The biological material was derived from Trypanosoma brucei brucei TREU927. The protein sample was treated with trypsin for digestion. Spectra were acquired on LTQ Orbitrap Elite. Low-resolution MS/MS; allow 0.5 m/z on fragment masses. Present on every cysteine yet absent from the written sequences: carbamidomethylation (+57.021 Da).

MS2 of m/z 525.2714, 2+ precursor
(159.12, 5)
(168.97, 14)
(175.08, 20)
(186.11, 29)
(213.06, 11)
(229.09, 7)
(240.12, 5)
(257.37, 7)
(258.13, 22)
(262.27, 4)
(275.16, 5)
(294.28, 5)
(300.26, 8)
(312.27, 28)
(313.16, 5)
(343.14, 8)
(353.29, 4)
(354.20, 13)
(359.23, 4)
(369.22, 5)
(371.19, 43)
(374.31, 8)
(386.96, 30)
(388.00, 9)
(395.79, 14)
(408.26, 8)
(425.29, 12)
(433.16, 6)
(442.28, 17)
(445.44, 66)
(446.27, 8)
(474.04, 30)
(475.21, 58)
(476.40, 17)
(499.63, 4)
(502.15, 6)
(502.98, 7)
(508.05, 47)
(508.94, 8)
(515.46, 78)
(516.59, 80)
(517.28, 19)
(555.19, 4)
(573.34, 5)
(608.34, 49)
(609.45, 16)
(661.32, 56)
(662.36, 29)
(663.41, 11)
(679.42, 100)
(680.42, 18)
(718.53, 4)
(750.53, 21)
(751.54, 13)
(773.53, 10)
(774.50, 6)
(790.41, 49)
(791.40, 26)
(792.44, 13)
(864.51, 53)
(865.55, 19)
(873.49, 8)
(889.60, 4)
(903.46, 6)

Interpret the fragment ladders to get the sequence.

With m/z 525.2714 and charge 2+, the precursor has a neutral mass of 1048.528 Da.

Reading from the C-terminal end, the y series starts at water plus a proton (19.018):
y 374.31: +355.29 = a gap of unknown composition
y 608.34: +234.03 = perhaps A + Y, or F + S, or H + P, or M(+15.99) + S (order unknown)
y 679.42: +71.08 = A
y 750.53: +71.11 = A
y 864.51: +113.98 = N
Going from the last y ion to the whole peptide (MH+): 185.03 = perhaps A + N, or G + K/Q (order unknown)

b ions, from the N-terminus, starting at a proton (1.007):
b2 186.11: +185.10 = perhaps A + N, or G + K/Q (order unknown)
b3 300.26: +114.15 = N
b4 371.19: +70.93 = A
b5 442.28: +71.09 = A
b 790.41: +348.13 = a gap of unknown composition
b 903.46: +113.05 = L/I
From: last b ion; to: whole peptide (MH+ - H2O); difference: 128.06 = K/Q

Given the precursor mass, the b ion at 790.41 and the y ion at 374.31 break bonds that are 114.18 apart: N

The steps fix {185.10}NAA{234.03}NL(K/Q), where a mass stands for residues that they leave open. Leu and Ile weigh the same, so both are written L.

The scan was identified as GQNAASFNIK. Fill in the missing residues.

185.10 Da is GQ, whose residues add up to 185.080.
234.03 Da is SF, whose residues add up to 234.100.
Whole peptide: calculated 1048.530 Da, measured 1048.528.

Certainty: 99%
Peak annotations:
m/z 186.11: b2
m/z 300.26: b3
m/z 343.14: a4
m/z 353.29: b4-H2O
m/z 354.20: b4-NH3
m/z 371.19: b4
m/z 374.31: y3
m/z 425.29: b5-NH3
m/z 442.28: b5
m/z 516.59: precursor-H2O(2+)
m/z 608.34: y5
m/z 609.45: y5 iso1
m/z 679.42: y6
m/z 680.42: y6 iso1
m/z 750.53: y7
m/z 751.54: y7 iso1
m/z 790.41: b8
m/z 791.40: b8 iso1
m/z 864.51: y8
m/z 865.55: y8 iso1
m/z 903.46: b9